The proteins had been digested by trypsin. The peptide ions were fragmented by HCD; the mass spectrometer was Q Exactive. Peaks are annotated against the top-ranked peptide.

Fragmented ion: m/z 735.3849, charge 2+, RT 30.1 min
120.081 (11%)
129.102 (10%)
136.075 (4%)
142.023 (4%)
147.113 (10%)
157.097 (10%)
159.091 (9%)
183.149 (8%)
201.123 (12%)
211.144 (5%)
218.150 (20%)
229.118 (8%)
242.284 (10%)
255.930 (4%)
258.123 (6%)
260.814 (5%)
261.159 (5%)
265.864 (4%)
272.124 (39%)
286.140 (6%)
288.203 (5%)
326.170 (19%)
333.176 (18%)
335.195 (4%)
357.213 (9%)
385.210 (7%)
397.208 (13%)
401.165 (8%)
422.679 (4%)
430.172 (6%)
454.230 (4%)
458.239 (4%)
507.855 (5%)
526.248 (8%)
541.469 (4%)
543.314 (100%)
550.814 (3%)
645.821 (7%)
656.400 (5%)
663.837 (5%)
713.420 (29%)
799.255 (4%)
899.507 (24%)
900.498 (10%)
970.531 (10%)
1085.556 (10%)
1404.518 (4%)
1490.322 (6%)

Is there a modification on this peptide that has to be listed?
No modification to report.

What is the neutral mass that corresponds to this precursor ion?
1468.755 Da [(m/z − 1.00728) × 2].

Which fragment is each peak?
y1 +K (147.113), y2 +A (218.150), y3 +D (333.176), y5 +PI (543.314), y6 +I (656.400), y7 +G (713.420), y7 2+ (357.213), y8 +W (899.507), y9 +A (970.531), y10 +D (1085.556), b2 +VG (157.097), b3 +D (272.124), b4 +L (385.210), y2-NH3 (201.123), a2 (129.102), int. IP-CO (183.149), int. IP (211.144), int. DL (229.118), int. AW (258.123), int. GDL (286.140), int. PID (326.170), int. PIDA (397.208), int. GDLD (401.165), int. DAWG (430.172), imm. W (159.091)

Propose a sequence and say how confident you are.
VGDLDAWGIPIDAK
Assignment confidence: 99%

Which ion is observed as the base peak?
The ion observed at m/z 543.314 is y5. It represents the last 5 residues (PIDAK), charge 1+.

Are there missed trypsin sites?
There are none.

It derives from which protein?
Early nodulin-like protein 8 (ENODL8, Q6NLD7, Arabidopsis thaliana), residues 35 to 48.

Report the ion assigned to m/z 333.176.
At m/z 333.176: y3, corresponding to the last 3 residues (DAK), charge 1+.